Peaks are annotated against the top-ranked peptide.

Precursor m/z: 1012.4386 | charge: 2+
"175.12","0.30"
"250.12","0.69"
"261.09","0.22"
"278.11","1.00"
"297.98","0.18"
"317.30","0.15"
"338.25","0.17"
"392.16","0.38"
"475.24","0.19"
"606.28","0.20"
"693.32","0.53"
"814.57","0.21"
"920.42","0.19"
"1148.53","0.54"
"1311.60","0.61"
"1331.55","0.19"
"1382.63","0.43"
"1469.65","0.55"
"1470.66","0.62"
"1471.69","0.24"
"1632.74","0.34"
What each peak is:
175.12 → y1
250.12 → a2
261.09 → b2-NH3
278.11 → b2
392.16 → b3
475.24 → y3
606.28 → y4
693.32 → y5
920.42 → y7
1148.53 → y9
1311.60 → y10
1331.55 → b11
1382.63 → y11
1469.65 → y12
1470.66 → y12 isotope
1632.74 → y13
Likeliest peptide: NYNYSAYNNNLSMWNR
Estimated confidence: 0.99
Alternative assignments: none in contention
Modified residues: none
Calculated monoisotopic mass: 2022.8643 Da
Mass error: -0.8 ppm
Share of listed intensity explained: 88%
Bonds covered: 11 of 15
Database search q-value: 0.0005
Neutral mass: 2022.863 Da
Stretches of unproven order: N1-Y2, N10-L11, W14-N15

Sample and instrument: Conditions of this sample: organism: Plasmodium falciparum. The protease used was trypsin. Note that fragmentation was by HCD.